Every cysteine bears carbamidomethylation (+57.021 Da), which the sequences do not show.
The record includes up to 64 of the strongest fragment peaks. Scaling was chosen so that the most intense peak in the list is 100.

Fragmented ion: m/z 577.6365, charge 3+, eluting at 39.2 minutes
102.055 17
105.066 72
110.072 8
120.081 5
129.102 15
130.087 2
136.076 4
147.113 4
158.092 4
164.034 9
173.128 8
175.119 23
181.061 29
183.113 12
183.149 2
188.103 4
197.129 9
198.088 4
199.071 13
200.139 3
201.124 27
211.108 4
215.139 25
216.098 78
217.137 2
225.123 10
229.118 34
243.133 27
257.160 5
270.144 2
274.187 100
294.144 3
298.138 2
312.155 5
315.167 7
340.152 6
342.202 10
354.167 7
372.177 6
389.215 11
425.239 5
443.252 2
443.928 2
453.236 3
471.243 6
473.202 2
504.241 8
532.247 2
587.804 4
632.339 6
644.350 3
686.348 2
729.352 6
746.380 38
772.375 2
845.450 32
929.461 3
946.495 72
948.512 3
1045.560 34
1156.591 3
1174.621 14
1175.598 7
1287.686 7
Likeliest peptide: SQVELEVTVNKDDVR
Reliability: 0.99
PTMs: none
Molecular formula: C72H123N21O28
Calculated monoisotopic mass: 1729.8846 Da
Precursor mass error: +1.7 ppm
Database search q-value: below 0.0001
Protein: Trigger factor (tig, A0AAE6M8H5)
Position in protein: 19-33
Residues whose order the peaks leave open: S1-Q2
Fragment assignments:
274.187	y2
216.098	b2
946.495	y8
746.380	y6
229.118	internal-VE
1045.560	y9
845.450	y7
243.133	internal-EL
201.124	internal-VT
215.139	internal-EL-28
175.119	y1
102.055	imm E
199.071	b2-17
183.113	internal-VT-18
389.215	y3
342.202	internal-VEL
225.123	internal-EL-18
504.241	y4
173.128	internal-VT-28
315.167	b3
354.167	internal-ELE-18
1287.686	y11
471.243	internal-VELE
372.177	internal-ELE
632.339	y5
257.160	y2-17
587.804	y10(2+)
188.103	a2
198.088	b2-18
158.092	y1-17
211.108	internal-VE-18
644.350	y11(2+)
929.461	y8-17
1156.591	y10-18
298.138	b3-17
443.252	internal-LEVT
473.202	internal-NKDD

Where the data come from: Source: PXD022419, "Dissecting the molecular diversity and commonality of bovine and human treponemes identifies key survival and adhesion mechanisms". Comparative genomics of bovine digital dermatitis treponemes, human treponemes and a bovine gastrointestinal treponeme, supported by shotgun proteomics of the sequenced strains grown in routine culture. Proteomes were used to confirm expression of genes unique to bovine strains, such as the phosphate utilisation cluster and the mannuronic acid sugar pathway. Recorded for this sample: material: cell pellet. Proteins were subjected to digestion with trypsin. The instrument in this experiment was Q Exactive.